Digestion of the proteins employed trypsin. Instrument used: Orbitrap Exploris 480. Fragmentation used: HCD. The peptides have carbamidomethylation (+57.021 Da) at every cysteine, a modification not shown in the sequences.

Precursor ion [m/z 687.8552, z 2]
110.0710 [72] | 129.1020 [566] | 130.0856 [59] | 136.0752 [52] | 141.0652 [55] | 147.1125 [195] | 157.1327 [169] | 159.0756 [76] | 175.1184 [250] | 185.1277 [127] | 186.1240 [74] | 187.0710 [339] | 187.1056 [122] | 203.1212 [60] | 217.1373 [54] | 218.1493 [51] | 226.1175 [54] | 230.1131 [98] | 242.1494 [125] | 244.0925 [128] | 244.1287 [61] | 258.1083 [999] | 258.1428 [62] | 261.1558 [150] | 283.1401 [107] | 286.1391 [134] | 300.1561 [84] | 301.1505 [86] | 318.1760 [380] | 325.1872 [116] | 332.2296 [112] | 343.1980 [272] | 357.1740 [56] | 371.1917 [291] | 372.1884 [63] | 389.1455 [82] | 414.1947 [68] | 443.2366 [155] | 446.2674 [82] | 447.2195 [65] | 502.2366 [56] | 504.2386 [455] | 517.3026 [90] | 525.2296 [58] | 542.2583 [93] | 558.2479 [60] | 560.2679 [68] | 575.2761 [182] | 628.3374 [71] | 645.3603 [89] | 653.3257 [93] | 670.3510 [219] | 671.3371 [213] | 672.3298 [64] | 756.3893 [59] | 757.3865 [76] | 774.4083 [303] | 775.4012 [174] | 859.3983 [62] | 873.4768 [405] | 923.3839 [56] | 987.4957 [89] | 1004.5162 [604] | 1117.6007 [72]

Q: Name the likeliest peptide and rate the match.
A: ADAIMVEQANGKK
Est. probability: 99%

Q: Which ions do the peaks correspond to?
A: 258.1083 is b3+, 1004.5162 is y9+, 129.1020 is y1-H2O+, 873.4768 is y8+, 187.0710 is b2+, 774.4083 is y7+, 371.1917 is b4+, 343.1980 is a4+, 147.1125 is y1+, 157.1327 is int. AI-CO, 185.1277 is int. AI, 332.2296 is y3+, 230.1131 is a3+, 517.3026 is y5+, 645.3603 is y6+, 987.4957 is y9-NH3+, 300.1561 is int. DAI, 446.2674 is y4+, 757.3865 is y7-NH3+, 159.0756 is a2+, 186.1240 is int. GK, 1117.6007 is y10+, 628.3374 is y6-NH3+, 130.0856 is y1-NH3+, 357.1740 is int. VEQ, 502.2366 is b5+

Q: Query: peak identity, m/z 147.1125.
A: You are looking at y1+ at m/z 147.1125, which corresponds to the last residue (K), charge 1+.